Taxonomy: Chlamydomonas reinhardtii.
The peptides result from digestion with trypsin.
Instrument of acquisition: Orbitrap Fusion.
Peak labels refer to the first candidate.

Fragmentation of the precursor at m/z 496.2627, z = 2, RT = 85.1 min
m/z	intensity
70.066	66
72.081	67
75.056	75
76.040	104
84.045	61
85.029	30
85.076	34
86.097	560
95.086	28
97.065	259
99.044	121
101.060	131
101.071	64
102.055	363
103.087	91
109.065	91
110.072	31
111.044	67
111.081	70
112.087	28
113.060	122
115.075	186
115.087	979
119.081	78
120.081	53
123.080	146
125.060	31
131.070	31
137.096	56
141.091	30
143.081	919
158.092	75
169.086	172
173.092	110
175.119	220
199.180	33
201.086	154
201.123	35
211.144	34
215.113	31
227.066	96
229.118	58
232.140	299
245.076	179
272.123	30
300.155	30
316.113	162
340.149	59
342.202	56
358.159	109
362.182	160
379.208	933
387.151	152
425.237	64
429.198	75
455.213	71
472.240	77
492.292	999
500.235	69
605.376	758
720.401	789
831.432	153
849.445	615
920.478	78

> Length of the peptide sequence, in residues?
9 amino acid residues.

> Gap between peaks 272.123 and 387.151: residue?
Spacing 115.028 -> aspartate (D), residue mass 115.027.

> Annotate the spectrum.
{"175.119": "y1 +R", "232.140": "y2 +G", "379.208": "y3 +F", "492.292": "y4 +I", "605.376": "y5 +L", "720.401": "y6 +D", "849.445": "y7 +E", "920.478": "y8 +A", "143.081": "b2 +AA", "272.123": "b3 +E", "387.151": "b4 +D", "500.235": "b5 +L", "158.092": "y1-NH3", "215.113": "y2-NH3", "362.182": "y3-NH3", "831.432": "y7-H2O", "115.087": "a2", "472.240": "a5", "173.092": "internal AE-CO", "201.086": "internal AE", "201.123": "internal DL-CO", "227.066": "internal ED-H2O", "229.118": "internal DL", "245.076": "internal ED", "316.113": "internal AED", "340.149": "internal EDL-H2O", "342.202": "internal DLI", "358.159": "internal EDL", "429.198": "internal AEDL", "84.045": "E-H2O immonium", "86.097": "L/I immonium", "102.055": "E immonium", "112.087": "R-NH3 immonium", "120.081": "F immonium"}

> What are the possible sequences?
AAEDLIFGR
Certainty: very strong

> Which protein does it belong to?
Inositol-1-monophosphatase (CHLRE_06g278202v5, A0A2K3DP54), residues 56 to 64.